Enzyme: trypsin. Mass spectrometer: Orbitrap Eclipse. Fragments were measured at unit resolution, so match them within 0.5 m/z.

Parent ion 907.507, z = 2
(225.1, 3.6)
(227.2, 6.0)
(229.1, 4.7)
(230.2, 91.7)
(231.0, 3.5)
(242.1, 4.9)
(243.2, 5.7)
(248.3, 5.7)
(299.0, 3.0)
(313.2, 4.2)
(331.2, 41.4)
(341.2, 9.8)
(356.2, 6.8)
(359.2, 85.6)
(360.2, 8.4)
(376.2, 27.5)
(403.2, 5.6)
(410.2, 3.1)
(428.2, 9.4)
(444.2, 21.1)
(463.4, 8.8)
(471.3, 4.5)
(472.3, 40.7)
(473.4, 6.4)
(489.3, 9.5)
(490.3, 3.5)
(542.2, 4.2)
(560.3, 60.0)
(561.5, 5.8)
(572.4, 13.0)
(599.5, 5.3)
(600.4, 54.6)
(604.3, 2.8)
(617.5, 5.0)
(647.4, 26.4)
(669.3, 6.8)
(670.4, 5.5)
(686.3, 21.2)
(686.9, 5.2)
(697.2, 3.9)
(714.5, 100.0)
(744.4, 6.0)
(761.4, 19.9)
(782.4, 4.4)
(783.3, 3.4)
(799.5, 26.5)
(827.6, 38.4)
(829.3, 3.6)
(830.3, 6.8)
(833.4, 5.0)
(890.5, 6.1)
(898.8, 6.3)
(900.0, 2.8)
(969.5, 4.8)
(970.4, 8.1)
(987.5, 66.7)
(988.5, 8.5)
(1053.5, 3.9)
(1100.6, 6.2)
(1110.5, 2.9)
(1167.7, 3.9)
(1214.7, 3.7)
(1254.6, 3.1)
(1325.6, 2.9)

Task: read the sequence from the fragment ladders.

Precursor m/z 907.507, charge 2+, neutral mass 1812.999 Da.

The y-ion series, read from the C-terminus, with a start of 19.018 (water plus a proton):
y1 376.2: +357.2 = K(+229.16)
y2 463.4: +87.2 = S
y3 560.3: +96.9 = P
y4 647.4: +87.1 = S
y5 761.4: +114.0 = N
y6 890.5: +129.1 = E
y7 987.5: +97.0 = P
y8 1100.6: +113.1 = L/I
y9 1214.7: +114.1 = N
From the last y ion to the whole peptide (MH+): 599.3 = a gap that this step does not resolve

Reading from the N-terminal end, the b series starts at a proton (1.007):
b1 359.2: +358.2 = E with the terminal +229.16
b2 472.3: +113.1 = L/I
b3 600.4: +128.1 = Q
b4 714.5: +114.1 = N
b5 827.6: +113.1 = L/I
b7 1053.5: +225.9 = a gap that could be E + P, or L/I + L/I
b8 1167.7: +114.2 = N
b9 1254.6: +86.9 = S
End of the b ladder to MH+ - H2O: 541.4 = a gap that this step does not resolve

The peptide assignment is [TMT6plex]-EIQNLPENSPSK[TMT6plex], for which the calculated mass is 1812.999 Da. These steps cannot tell L from I.

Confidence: 0.99
Assigned peaks: [(331.2, "a1"), (359.2, "b1"), (360.2, "b1 isotope"), (376.2, "y1"), (444.2, "a2"), (463.4, "y2"), (472.3, "b2"), (473.4, "b2 isotope"), (560.3, "y3"), (561.5, "y3 isotope"), (572.4, "a3"), (600.4, "b3"), (647.4, "y4"), (686.3, "a4"), (714.5, "b4"), (744.4, "y5-NH3"), (761.4, "y5"), (799.5, "a5"), (827.6, "b5"), (890.5, "y6"), (969.5, "y7-H2O"), (970.4, "y7-NH3"), (987.5, "y7"), (988.5, "y7 isotope"), (1053.5, "b7"), (1100.6, "y8"), (1167.7, "b8"), (1214.7, "y9"), (1254.6, "b9")]